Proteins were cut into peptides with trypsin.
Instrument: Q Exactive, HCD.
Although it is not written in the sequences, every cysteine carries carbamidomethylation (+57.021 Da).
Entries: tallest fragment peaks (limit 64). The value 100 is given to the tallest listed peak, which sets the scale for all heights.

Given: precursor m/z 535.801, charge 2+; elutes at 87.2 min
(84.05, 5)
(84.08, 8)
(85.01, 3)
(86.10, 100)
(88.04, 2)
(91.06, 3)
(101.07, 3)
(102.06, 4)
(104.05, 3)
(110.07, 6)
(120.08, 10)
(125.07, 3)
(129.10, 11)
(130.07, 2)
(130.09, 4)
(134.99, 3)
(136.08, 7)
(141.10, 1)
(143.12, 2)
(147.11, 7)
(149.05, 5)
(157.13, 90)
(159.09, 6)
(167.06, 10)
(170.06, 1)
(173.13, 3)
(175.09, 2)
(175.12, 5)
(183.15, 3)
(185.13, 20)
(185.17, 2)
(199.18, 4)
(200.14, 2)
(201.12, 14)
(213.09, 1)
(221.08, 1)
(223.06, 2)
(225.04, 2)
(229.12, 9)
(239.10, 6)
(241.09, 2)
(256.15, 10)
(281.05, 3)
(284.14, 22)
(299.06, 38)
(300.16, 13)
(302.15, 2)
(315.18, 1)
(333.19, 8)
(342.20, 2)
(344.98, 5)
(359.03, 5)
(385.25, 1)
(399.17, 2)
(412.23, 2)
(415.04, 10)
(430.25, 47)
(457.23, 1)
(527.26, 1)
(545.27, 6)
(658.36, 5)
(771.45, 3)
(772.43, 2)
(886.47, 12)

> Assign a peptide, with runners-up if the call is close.
AIDILDPWK
Conf.: high

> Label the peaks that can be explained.
* 86.10 = immonium L/I
* 157.13 = a2
* 430.25 = y3
* 284.14 = internal PW
* 185.13 = b2
* 201.12 = internal ID-CO
* 300.16 = b3
* 886.47 = y7
* 129.10 = y1-H2O
* 256.15 = internal PW-CO
* 229.12 = internal ID
* 333.19 = y2
* 84.08 = immonium K-NH3
* 147.11 = y1
* 159.09 = immonium W
* 545.27 = y4
* 658.36 = y5
* 130.09 = y1-NH3
* 412.23 = y3-H2O
* 342.20 = internal IDI
* 88.04 = immonium D
* 399.17 = internal DPW
* 213.09 = internal DP
* 315.18 = y2-H2O
* 457.23 = internal DILD
* 527.26 = y4-H2O

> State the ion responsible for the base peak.
The peak at m/z 86.10 belongs to immonium L/I, i.e. the immonium ion of leucine or isoleucine.

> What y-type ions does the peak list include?
y1, y2, y3, y4, y5 and y7.

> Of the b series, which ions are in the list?
b2 and b3.

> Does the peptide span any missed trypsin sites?
It has none.